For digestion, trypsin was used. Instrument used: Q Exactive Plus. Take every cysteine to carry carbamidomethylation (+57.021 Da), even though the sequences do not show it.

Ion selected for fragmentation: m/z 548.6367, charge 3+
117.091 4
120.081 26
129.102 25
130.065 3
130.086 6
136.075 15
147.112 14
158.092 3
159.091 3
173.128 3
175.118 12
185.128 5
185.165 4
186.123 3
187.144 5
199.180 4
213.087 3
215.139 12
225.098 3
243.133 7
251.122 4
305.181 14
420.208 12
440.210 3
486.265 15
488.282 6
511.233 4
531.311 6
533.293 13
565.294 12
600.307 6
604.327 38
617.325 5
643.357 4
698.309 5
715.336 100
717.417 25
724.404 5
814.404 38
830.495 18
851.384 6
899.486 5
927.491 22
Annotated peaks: y1 = 147.112, y3 = 305.181, y4 = 420.208, y5 = 533.293, y6 = 604.327, y7 = 717.417, y8 = 830.495, b3++ = 186.123, b4 = 486.265, b5 = 600.307, b6 = 715.336, b7 = 814.404, b8 = 927.491, y1-H2O = 129.102, y1-NH3 = 130.086, b6-NH3 = 698.309, a8 = 899.486, int IA = 185.128, int IT-CO = 187.144, int IT = 215.139
Assignment: RITDNDVLIAIDSAK
ID confidence: 99%
PTMs: none | Mass error: -0.4 ppm | Bond coverage: 11 of 14 | Stretches of unproven order: R1-T3, S13-A14